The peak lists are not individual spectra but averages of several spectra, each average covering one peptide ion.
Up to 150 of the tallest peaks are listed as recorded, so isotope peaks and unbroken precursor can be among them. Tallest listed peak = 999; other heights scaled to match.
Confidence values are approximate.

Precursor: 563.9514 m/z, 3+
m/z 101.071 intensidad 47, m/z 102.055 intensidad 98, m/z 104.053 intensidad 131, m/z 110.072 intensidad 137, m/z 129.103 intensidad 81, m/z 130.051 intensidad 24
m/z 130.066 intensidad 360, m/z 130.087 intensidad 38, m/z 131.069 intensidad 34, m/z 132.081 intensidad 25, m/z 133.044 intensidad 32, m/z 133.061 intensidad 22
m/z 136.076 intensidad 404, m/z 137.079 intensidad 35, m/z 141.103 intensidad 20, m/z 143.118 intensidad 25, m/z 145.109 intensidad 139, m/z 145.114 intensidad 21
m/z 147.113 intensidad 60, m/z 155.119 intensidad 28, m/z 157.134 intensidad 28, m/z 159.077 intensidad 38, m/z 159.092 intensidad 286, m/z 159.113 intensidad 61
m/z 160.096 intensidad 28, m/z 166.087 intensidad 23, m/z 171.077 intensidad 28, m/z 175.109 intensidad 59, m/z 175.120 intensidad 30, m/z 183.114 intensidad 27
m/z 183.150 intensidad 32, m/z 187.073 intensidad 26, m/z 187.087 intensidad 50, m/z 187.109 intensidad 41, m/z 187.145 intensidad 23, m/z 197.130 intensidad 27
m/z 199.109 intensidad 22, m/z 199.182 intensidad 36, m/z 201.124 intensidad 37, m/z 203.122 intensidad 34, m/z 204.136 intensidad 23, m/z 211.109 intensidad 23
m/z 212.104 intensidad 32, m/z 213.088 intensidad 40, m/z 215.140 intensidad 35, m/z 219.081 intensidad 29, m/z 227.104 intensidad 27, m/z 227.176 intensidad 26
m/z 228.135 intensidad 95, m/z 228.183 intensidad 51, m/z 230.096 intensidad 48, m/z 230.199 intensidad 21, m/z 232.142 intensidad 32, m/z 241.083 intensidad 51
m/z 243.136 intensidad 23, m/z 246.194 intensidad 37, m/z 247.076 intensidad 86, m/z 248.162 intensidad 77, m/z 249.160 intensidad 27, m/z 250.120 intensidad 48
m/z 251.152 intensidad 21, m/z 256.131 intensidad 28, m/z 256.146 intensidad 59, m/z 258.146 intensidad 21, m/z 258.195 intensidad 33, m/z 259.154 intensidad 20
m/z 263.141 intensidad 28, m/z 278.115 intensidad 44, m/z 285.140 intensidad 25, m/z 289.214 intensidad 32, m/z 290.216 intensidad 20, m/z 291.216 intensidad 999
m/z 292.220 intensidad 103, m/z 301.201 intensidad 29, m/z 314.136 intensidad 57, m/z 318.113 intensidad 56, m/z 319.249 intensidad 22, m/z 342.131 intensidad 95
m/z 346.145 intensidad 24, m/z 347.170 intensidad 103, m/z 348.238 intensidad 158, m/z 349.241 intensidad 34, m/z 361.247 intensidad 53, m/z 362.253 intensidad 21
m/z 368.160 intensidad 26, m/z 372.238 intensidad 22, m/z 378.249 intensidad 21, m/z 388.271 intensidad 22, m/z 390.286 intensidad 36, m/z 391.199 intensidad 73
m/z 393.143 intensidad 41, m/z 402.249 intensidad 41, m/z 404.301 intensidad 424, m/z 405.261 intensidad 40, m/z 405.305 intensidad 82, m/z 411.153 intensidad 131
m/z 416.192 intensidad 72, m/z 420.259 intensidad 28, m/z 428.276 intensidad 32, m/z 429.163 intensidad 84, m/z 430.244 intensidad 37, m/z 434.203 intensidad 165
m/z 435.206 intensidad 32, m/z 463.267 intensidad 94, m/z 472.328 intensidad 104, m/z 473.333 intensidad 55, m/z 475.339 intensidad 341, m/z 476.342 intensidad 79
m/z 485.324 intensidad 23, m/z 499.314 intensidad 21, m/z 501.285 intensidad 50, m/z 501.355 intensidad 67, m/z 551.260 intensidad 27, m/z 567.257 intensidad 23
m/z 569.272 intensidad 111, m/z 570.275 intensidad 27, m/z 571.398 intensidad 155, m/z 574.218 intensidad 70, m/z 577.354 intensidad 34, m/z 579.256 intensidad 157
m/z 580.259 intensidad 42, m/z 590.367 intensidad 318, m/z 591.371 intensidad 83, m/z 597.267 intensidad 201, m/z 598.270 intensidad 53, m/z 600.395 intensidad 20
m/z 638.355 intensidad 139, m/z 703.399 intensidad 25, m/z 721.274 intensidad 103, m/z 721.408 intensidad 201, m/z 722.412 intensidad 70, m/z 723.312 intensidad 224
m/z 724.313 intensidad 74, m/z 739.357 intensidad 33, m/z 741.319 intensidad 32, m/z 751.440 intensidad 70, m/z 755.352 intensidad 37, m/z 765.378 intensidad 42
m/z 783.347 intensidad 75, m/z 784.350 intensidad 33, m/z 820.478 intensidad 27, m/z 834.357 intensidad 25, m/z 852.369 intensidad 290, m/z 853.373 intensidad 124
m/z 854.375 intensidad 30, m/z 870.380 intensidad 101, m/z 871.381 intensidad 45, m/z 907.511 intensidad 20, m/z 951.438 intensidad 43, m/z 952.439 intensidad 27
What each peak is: 291.216 = y1; 404.301 = y2; 475.339 = y3; 590.367 = y4; 721.408 = y5; 820.478 = y6; 907.511 = y7; 232.142 = b1; 347.170 = b2; 434.203 = b3; 597.267 = b4; 783.347 = b5; 870.380 = b6; 703.399 = y5-18; 416.192 = b3-18; 579.256 = b4-18; 852.369 = b6-18; 951.438 = b7-18; 569.272 = a4; 755.352 = a5; 159.077 = internal DA-28; 159.113 = internal SV-28; 187.073 = internal DA; 187.109 = internal SV; 219.081 = internal MD-28; 247.076 = internal MD; 318.113 = internal MDA; 346.145 = internal VMD; 104.053 = immonium M; 136.076 = immonium Y; 159.092 = immonium W; 145.109 = whole tag; 137.079 = immonium Y 13C; 160.096 = immonium W 13C; 292.220 = y1 13C; 405.305 = y2 13C; 435.206 = b3 13C; 476.342 = y3 13C; 570.275 = a4 13C; 580.259 = b4-18 13C; 591.371 = y4 13C; 598.270 = b4 13C; 722.412 = y5 13C; 784.350 = b5 13C; 853.373 = b6-18 13C; 854.375 = b6-18 13C2; 871.381 = b6 13C; 952.439 = b7-18 13C
Possible sequences:
- (itraq4)-SDSYWSVMDALK(itraq4) 99%
Modifications: an iTRAQ 4-plex tag on the N-terminus and an iTRAQ 4-plex tag on K12
Matched intensity: 54%
Bonds covered: 11 of 11
Order not fixed by the main ion series: none

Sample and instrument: Sample organism: Plasmodium falciparum. Frag. method: HCD.